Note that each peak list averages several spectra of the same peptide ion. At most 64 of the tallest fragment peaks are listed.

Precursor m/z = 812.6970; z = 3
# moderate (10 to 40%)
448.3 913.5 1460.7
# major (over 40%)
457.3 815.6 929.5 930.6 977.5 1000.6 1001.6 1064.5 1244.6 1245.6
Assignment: LGREDSM(+15.99)TASQEDADNIMPSPR
Confidence in the match: 60%
Not ruled out: -
Marked peaks: 929.5 y8, 977.5 b9, 1000.6 y9, 1001.6 y9 isotope, 1064.5 b10, 1244.6 y11, 1245.6 y11 isotope

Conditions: Organism: Zea mays. Acquired with HCD fragmentation. Fragment m/z values are accurate only to about 0.5.